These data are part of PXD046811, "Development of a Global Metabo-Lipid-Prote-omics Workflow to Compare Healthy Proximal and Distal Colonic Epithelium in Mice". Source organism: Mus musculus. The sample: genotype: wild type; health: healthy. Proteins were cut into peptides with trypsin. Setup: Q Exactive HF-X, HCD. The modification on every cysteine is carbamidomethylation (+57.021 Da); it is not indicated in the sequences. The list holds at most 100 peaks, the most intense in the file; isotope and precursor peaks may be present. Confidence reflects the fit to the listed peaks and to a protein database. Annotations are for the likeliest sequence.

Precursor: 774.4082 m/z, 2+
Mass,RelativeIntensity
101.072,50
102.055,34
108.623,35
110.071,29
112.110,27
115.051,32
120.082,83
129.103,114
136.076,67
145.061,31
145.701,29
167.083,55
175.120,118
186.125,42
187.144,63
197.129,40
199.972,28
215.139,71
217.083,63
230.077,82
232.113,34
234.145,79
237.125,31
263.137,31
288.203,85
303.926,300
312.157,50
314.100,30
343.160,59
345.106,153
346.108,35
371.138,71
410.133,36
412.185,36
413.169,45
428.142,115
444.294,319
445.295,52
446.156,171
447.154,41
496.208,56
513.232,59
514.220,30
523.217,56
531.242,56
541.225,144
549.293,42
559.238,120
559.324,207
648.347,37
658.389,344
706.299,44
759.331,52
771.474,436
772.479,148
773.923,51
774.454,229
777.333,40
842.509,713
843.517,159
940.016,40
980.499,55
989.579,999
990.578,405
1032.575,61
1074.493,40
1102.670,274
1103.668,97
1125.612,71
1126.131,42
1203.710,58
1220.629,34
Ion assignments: {"175.120": "y1 +R", "989.579": "y7", "1102.670": "y8 +L", "1203.710": "y9 +T", "345.106": "b3 +DDN", "446.156": "b4 +T", "559.238": "b5 +L", "428.142": "b4-18", "541.225": "b5-18", "531.242": "a5", "346.108": "b3 iso1", "447.154": "b4 iso1", "990.578": "y7 iso1", "1103.668": "y8 iso1"}
Call: DDNTLVCLKWKR
Est. probability: 90%
Mods: only the fixed ones
Error: +6.0 ppm
Cleavages seen: 4 of 11
Protein: Cilia- and flagella-associated protein 43 (Cfap43, E9Q7R9)
Position in protein: 721-732
Taxon: Mus musculus
Precursor neutral mass: 1546.802 Da
Residues whose order the peaks leave open: D1-N3, V6-K11